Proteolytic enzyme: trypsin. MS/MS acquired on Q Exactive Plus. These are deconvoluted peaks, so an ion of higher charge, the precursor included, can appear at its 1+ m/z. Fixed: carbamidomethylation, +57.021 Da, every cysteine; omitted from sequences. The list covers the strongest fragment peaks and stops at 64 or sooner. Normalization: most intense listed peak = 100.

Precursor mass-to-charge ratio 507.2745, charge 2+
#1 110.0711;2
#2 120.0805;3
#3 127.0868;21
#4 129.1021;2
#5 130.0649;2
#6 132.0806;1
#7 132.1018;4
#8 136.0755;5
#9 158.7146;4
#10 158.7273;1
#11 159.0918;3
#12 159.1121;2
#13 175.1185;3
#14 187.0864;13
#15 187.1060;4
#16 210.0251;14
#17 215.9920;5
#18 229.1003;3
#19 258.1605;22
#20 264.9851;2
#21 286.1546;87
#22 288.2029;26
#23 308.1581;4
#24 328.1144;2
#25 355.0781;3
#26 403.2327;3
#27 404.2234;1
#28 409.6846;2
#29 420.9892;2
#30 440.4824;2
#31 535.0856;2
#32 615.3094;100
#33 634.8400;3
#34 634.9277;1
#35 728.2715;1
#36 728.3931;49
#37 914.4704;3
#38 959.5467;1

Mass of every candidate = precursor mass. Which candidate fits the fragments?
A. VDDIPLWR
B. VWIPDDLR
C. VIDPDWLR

Candidate B: VWIPDDLR. Matched b and y ion counts: 2 for A, 8 for B and 3 for C.

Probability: 0.99
Identified fragments:
- Imm-W, 159.0918
- y1, 175.1185
- a2, 258.1605
- b2, 286.1546
- y2, 288.2029
- y5^2, 308.1581
- PDD internal, 328.1144
- y3, 403.2327
- y5, 615.3094
- y6, 728.3931
- y7, 914.4704